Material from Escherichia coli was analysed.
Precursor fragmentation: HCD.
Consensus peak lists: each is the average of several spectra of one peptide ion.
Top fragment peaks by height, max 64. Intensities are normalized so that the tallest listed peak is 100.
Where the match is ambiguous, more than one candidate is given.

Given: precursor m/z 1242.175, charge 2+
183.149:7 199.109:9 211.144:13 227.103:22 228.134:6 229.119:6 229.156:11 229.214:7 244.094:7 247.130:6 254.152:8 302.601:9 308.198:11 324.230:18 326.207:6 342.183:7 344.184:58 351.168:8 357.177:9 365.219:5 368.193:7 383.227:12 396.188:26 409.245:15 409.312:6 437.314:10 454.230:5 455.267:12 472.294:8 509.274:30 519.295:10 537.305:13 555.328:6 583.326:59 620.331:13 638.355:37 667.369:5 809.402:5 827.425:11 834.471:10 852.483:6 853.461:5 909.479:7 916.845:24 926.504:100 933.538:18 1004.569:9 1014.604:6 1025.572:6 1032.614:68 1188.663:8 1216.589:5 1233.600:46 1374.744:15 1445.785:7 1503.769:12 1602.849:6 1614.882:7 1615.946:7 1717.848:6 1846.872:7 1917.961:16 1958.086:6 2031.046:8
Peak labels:
620.33,y5
933.54,y8
1004.57,y9
1188.66,y11
1374.74,y13
1503.77,y14
1602.85,y15
1717.85,y16
1846.87,y17
1917.96,y18
2031.05,y19
Call: P[+15.9949]LLIIAEDVEGEALATLVVNTMR
Confidence in the match: 90%
Modified residues: oxidation on P1; Monoisotopic mass: 2482.3353 Da; Bonds covered: 11 of 22; Protein match: Chaperonin GroEL (groEL, P0A6F5); Residues: 246-268; Organism: Escherichia coli; Residues the ladder does not order: P1-I4, G11-E12, A13-L14, T16-V18, V19-R23